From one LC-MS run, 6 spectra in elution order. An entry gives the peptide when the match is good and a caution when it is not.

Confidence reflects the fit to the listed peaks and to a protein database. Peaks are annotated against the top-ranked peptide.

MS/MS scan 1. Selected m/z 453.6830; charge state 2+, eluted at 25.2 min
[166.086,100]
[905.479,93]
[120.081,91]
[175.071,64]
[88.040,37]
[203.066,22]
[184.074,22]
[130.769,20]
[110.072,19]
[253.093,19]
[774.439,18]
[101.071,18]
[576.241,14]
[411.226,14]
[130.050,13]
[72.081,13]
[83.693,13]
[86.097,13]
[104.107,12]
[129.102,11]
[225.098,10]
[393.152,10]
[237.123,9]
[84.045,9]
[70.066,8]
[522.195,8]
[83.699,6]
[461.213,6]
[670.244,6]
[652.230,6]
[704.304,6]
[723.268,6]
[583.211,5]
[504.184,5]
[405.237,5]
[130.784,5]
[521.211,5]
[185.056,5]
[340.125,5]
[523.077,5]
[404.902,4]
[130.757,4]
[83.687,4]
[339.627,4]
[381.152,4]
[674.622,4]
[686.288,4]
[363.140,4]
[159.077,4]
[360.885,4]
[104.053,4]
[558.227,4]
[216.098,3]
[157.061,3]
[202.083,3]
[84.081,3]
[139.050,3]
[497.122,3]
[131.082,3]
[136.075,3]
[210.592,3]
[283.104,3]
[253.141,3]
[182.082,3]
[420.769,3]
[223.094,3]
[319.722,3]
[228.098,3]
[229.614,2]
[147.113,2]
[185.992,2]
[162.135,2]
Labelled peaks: 166.086 is y1 +F; 237.123 is y2 +A; 461.213 is y4 +HS; 576.241 is y5 +D; 704.304 is y6 +Q; 203.066 is b2 +DS; 583.211 is b5 +QDH; 670.244 is b6 +S; 558.227 is y5-H2O; 686.288 is y6-H2O; 185.056 is b2-H2O; 283.104 is b5-H2O++; 652.230 is b6-H2O; 723.268 is b7-H2O; 88.040 is a1; 175.071 is a2; 131.082 is int(SA-CO); 159.077 is int(SA); 216.098 is int(SQ); 225.098 is int(HS); 253.093 is int(DH); 340.125 is int(DHS); 381.152 is int(QDH); 84.045 is Q-NH3 immonium; 101.071 is Q immonium; 110.072 is H immonium; 120.081 is F immonium
First choice: DSQDHSAF
Match probability: 95%
Monoisotopic mass: 905.3515 Da
Matched intensity: 56%
From protein: Zinc finger protein 579 (ZNF579, Q8NAF0)
Taxon: Homo sapiens
Precursor neutral mass: 905.351 Da

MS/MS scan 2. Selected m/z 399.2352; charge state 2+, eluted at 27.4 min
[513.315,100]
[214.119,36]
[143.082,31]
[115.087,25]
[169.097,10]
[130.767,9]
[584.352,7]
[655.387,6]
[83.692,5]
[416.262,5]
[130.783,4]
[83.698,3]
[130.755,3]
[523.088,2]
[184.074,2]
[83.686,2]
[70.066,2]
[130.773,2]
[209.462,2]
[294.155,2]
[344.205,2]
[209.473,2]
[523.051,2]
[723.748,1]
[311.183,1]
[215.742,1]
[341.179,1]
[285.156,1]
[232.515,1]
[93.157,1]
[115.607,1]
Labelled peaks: 416.262 is y4; 513.315 is y5 +P; 584.352 is y6 +A; 655.387 is y7 +A; 143.082 is b2 +AA; 214.119 is b3 +A; 285.156 is b4 +A; 115.087 is a2; 169.097 is int(AP); 70.066 is P immonium
First choice: AAAAPRAVA
Match probability: 90%
Monoisotopic mass: 796.4555 Da
Matched intensity: 82%
From protein: Polyadenylate-binding protein 4 (PABPC4, Q13310)
Taxon: Homo sapiens
Precursor neutral mass: 796.456 Da

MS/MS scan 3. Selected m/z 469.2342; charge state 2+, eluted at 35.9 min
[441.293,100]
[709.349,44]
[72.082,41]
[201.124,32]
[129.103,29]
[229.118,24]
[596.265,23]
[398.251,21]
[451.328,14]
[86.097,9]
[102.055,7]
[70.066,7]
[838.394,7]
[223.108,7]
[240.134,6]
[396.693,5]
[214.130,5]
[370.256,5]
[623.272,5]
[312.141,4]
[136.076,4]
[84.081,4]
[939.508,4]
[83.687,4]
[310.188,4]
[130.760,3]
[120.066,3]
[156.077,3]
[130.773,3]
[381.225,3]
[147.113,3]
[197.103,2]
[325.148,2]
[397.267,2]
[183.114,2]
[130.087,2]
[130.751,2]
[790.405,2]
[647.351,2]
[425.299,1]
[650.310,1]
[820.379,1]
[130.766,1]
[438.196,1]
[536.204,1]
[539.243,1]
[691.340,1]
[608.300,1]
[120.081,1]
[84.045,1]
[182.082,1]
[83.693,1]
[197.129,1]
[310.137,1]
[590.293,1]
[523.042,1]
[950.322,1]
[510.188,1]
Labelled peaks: no ion series assigned
First choice: unknown
Precursor neutral mass: 936.454 Da

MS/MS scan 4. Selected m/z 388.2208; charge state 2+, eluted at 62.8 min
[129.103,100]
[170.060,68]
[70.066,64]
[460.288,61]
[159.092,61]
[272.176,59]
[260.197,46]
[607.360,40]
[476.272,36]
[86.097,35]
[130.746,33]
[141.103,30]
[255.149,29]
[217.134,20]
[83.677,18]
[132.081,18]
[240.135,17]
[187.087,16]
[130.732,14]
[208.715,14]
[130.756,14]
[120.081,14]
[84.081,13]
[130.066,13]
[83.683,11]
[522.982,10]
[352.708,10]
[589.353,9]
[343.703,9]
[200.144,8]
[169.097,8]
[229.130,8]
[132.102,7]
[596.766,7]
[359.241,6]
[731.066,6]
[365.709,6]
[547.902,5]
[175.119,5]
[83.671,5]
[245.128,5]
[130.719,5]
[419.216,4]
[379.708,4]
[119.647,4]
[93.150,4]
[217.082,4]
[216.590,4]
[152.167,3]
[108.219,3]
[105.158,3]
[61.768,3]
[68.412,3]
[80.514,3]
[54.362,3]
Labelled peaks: no ion series assigned
First choice: no reliable match
Precursor neutral mass: 774.427 Da

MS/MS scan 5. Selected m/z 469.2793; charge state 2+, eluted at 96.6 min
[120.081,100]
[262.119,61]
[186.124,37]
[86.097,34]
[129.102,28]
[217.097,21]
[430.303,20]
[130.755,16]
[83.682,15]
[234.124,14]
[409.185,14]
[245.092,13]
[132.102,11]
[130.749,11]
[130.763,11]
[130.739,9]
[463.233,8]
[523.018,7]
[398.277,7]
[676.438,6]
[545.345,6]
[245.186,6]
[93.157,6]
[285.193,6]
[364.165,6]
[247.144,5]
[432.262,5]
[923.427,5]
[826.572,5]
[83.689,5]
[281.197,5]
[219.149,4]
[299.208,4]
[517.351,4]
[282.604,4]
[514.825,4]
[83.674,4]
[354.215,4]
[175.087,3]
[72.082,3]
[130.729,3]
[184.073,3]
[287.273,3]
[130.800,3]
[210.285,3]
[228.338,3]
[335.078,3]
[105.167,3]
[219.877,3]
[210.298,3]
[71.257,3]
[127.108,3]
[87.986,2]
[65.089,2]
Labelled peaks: no ion series assigned
First choice: no reliable match
Precursor neutral mass: 936.544 Da

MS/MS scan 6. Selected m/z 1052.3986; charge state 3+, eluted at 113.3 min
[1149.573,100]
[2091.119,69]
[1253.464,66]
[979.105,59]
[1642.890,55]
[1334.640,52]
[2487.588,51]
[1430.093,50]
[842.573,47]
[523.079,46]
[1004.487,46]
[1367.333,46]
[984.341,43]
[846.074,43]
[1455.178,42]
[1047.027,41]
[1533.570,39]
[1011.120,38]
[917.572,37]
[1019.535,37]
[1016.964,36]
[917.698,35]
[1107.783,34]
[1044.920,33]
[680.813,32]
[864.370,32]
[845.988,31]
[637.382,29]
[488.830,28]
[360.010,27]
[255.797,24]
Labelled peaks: no ion series assigned
First choice: not identified
Precursor neutral mass: 3154.174 Da

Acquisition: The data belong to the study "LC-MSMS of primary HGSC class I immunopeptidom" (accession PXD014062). Source species: Homo sapiens. Tumor homogenized in CHAPS lysis buffer; MHC class I peptides immunoprecipitated with W6/32 antibody beads, dried; nano-LC C18 56-min gradient on Q Exactive HF, data-dependent top-20 MS/MS. Sample details: material: ovarian tumor tissue; clinical group: high-grade serous ovarian carcinoma; extract: MHC class I immunoprecipitated peptides (W6/32). The spectra come from peptides that were not subjected to protease digestion. For these measurements the instrument was Q Exactive HF.